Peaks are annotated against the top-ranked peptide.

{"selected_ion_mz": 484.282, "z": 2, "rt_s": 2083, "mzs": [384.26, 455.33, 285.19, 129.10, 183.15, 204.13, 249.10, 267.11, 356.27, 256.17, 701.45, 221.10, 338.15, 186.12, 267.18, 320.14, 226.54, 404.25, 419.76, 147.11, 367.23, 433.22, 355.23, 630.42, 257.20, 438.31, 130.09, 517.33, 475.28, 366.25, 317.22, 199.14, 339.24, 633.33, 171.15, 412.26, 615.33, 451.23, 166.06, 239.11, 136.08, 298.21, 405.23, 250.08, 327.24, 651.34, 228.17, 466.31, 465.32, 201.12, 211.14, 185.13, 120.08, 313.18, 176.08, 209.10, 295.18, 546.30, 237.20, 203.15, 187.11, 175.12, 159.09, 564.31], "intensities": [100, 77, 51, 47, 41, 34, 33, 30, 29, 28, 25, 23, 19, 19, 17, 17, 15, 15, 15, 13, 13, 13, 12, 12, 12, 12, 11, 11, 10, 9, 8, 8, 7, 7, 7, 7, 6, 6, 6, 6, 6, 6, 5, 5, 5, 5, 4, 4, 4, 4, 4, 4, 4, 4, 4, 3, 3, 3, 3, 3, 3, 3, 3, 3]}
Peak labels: 147.11 [y1], 204.13 [y2], 317.22 [y3], 404.25 [y4], 517.33 [y5], 630.42 [y6], 701.45 [y7], 419.76 [y8²⁺], 267.11 [b2], 338.15 [b3], 451.23 [b4], 564.31 [b5], 651.34 [b6], 129.10 [y1-H2O], 130.09 [y1-NH3], 186.12 [y2-H2O], 187.11 [y2-NH3], 249.10 [b2-H2O], 320.14 [b3-H2O], 433.22 [b4-H2O], 546.30 [b5-H2O], 633.33 [b6-H2O], 239.11 [a2], 475.28 [precursor-H2O²⁺], 298.21 [internal-ALL]
Proposed peptides:
1. EHALLSIGK	0.99
Formula: C43H74N12O13
Intensity explained: 40%
From protein: Diguanylate cyclase (GGDEF) domain-containing protein (Ferpe_0074, H9U9P3)
Measured neutral mass: 966.549 Da
Residues the ladder does not order: none

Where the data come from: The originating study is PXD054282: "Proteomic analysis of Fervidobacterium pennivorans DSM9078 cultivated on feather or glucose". The specimen is from Fervidobacterium pennivorans DSM 9078. Conditions of this sample: strain: DSM 9078; genome: CP003260. The enzyme used for digestion was trypsin. Data were collected on Orbitrap Exploris 480.